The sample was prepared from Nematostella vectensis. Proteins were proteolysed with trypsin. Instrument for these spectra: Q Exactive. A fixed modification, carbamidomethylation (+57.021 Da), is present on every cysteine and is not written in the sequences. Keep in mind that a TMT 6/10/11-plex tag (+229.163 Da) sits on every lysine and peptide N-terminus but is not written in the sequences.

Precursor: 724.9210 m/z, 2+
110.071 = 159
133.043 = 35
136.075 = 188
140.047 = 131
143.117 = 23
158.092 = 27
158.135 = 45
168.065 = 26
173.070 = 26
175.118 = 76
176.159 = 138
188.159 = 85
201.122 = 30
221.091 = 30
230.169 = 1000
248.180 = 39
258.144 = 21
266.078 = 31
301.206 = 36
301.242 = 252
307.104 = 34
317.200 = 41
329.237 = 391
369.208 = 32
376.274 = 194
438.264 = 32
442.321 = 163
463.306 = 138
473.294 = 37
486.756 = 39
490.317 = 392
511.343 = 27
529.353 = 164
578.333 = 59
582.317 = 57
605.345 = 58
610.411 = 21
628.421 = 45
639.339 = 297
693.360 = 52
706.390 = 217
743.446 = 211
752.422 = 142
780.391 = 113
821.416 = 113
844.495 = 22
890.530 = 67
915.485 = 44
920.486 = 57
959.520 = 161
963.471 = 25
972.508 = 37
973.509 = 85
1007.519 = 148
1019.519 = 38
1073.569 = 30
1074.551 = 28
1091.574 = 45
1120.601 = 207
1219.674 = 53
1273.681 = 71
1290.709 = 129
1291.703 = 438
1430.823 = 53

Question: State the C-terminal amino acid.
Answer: Lysine (K).

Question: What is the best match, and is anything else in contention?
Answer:
1) VLSVDTDNK, 99%

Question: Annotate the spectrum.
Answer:
376.274	y1 +K
490.317	y2 +N
605.345	y3 +D
706.390	y4 +T
821.416	y5 +D
920.486	y6 +V
1007.519	y7 +S
1120.601	y8 +L
329.237	b1 +V
442.321	b2 +L
529.353	b3 +S
628.421	b4 +V
743.446	b5 +D
844.495	b6 +T
959.520	b7 +D
1073.569	b8 +N
473.294	y2-NH3
511.343	b3-H2O
610.411	b4-H2O
301.242	a1
201.122	internal LS
230.169	intact tag

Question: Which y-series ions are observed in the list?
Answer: y1, y2, y3, y4, y5, y6, y7 and y8.

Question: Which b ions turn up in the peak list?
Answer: b1, b2, b3, b4, b5, b6, b7 and b8.

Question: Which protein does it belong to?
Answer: Armadillo segment polarity protein (NEMVEDRAFT_v1g121800, A7SKL9), residues 37 to 45; the same sequence is also encoded elsewhere (other genes: 1).